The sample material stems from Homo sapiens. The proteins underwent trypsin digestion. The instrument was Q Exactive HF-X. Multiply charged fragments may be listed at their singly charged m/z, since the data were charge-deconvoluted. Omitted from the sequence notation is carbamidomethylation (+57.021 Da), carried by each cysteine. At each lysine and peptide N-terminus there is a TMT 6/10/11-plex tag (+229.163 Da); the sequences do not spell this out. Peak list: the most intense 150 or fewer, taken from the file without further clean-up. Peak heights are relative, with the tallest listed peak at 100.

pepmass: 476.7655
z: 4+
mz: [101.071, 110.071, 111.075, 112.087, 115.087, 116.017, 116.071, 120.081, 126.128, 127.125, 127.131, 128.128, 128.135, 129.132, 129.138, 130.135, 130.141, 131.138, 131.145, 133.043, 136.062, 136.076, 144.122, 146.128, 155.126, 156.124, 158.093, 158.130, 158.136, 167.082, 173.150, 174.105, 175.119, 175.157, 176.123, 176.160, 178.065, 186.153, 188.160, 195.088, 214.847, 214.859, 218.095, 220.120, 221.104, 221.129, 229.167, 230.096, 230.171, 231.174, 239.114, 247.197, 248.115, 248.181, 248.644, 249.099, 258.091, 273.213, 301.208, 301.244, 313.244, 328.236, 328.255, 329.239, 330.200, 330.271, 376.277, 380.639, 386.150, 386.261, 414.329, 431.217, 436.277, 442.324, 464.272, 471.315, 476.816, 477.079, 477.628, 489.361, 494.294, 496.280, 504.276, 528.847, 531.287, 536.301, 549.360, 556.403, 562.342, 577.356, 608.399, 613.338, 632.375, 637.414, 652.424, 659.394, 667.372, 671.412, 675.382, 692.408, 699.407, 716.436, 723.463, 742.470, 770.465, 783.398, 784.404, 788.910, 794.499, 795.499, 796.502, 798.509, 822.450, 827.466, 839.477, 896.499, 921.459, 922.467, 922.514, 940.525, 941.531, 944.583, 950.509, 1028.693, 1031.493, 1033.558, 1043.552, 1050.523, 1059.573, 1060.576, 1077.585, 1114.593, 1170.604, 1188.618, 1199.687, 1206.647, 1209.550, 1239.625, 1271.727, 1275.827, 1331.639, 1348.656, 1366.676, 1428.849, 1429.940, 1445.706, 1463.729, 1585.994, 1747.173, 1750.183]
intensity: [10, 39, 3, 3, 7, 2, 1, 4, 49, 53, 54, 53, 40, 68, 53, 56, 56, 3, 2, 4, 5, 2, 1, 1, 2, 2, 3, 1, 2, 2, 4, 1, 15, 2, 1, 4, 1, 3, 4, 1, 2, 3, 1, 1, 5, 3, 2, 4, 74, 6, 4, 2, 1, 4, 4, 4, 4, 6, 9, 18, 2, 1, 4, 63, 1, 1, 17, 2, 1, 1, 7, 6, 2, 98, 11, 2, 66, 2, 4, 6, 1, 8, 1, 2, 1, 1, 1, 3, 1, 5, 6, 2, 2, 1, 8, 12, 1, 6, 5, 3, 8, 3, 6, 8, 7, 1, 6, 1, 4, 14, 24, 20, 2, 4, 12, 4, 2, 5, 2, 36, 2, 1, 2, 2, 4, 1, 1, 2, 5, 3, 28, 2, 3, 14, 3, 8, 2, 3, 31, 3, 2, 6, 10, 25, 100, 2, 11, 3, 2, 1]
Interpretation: VLPCQHTFCKR - high
Elemental formula: C78[13C]8H140N22[15N]2O20S2
Calculated monoisotopic mass: 1903.0326 Da
Precursor mass error: +0.1 ppm
Intensity explained: 61%
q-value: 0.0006
From protein: E3 ubiquitin-protein ligase SH3RF1 (SH3RF1, Q7Z6J0)
Location: 25-35
Order not fixed by the main ion series: P3-C4, C9-K10
Marked peaks:
imm. Q: 101.07
imm. H: 110.07
imm. H 13C: 111.08
imm. R-NH3: 112.09
imm. F: 120.08
reporter ion: 126.13
reporter ion: 127.13
reporter ion: 127.13
reporter ion: 128.13
reporter ion: 128.14
reporter ion: 129.13
reporter ion: 129.14
reporter ion: 130.14
reporter ion: 130.14
reporter ion: 131.14
reporter ion: 131.15
imm. C(cam): 133.04
y1-NH3: 158.09
y1: 175.12
y1 13C: 176.12
intact tag: 230.17
intact tag 13C: 231.17
a1: 301.24
b1: 329.24
PCQ internal: 386.15
a2: 414.33
b2: 442.32
a4: 671.41
y3-NH3: 675.38
y3: 692.41
b4: 699.41
y4-NH3: 822.45
b5: 827.47
y4: 839.48
y5-H2O: 922.51
y5: 940.53
y5 13C: 941.53
y6-H2O: 1059.57
y6-H2O 13C: 1060.58
y6: 1077.59
y7-NH3: 1188.62
y8-NH3: 1348.66
y9-NH3: 1445.71